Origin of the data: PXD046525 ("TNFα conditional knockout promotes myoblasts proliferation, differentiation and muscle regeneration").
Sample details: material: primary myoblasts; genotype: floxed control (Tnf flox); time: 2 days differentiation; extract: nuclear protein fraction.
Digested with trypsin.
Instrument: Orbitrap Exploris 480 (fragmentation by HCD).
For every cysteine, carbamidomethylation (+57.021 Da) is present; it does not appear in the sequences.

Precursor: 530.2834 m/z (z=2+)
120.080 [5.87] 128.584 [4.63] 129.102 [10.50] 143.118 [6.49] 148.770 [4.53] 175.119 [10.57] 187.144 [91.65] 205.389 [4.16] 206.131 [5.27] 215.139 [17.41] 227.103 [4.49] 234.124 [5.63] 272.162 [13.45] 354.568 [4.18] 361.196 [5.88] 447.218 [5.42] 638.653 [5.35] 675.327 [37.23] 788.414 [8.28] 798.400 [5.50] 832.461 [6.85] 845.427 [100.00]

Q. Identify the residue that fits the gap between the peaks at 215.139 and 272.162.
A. Gap of 57.023 observed, consistent with residue mass 57.021 for glycine (G).

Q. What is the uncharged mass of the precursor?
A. The calculation (m/z − 1.00728) × 2 returns 1058.552 Da.

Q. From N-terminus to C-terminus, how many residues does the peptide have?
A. The peptide has 9 residues.

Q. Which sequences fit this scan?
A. TLGLGQEWR 0.99

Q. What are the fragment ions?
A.
175.119 → y1
187.144 → a2
215.139 → b2
272.162 → b3
361.196 → y2
675.327 → y5
788.414 → y6
845.427 → y7